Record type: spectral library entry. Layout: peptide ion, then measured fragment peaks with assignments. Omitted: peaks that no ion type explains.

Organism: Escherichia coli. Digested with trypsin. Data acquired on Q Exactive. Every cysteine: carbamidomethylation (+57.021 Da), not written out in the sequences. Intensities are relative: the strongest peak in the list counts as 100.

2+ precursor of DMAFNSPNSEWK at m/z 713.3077
-----
x = 104.053 y = 7 ann = Imm-M
x = 120.081 y = 34 ann = Imm-F
x = 129.102 y = 13 ann = y1-H2O
x = 130.087 y = 10 ann = y1-NH3
x = 147.113 y = 12 ann = y1
x = 159.092 y = 3 ann = Imm-W
x = 191.118 y = 19 ann = int AF-CO
x = 202.083 y = 8 ann = int NS
x = 212.102 y = 3 ann = int PN
x = 219.080 y = 75 ann = a2
x = 219.113 y = 6 ann = int AF
x = 247.074 y = 100 ann = b2
x = 262.118 y = 6 ann = int FN
x = 316.162 y = 2 ann = y2-NH3
x = 318.112 y = 47 ann = b3
x = 333.158 y = 2 ann = int AFN
x = 333.192 y = 15 ann = y2
x = 349.153 y = 2 ann = int FNS
x = 428.176 y = 6 ann = int PNSE
x = 444.226 y = 2 ann = y3-H2O
x = 462.230 y = 2 ann = y3
x = 465.177 y = 2 ann = b4
x = 549.267 y = 3 ann = y4
x = 760.362 y = 36 ann = y6
x = 847.396 y = 17 ann = y7
x = 944.409 y = 3 ann = y8-NH3
x = 961.435 y = 26 ann = y8
x = 1108.506 y = 12 ann = y9
x = 1179.539 y = 9 ann = y10
-----
Estimated confidence: high, 99%

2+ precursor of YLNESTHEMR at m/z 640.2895
-----
x = 110.071 y = 5 ann = Imm-H
x = 136.076 y = 100 ann = Imm-Y
x = 175.118 y = 8 ann = y1
x = 216.098 y = 5 ann = int NE-CO
x = 226.082 y = 2 ann = int NE-H2O
x = 228.134 y = 4 ann = int LN
x = 244.093 y = 7 ann = int NE
x = 249.159 y = 59 ann = a2
x = 277.154 y = 12 ann = b2
x = 306.158 y = 13 ann = y2
x = 391.196 y = 4 ann = b3
x = 435.203 y = 4 ann = y3
x = 520.235 y = 1 ann = b4
x = 572.259 y = 5 ann = y4
x = 673.307 y = 9 ann = y5
x = 760.341 y = 19 ann = y6
x = 889.384 y = 9 ann = y7
x = 986.398 y = 5 ann = y8-NH3
x = 1003.422 y = 33 ann = y8
x = 1116.504 y = 1 ann = y9
-----
Estimated confidence: high, 99%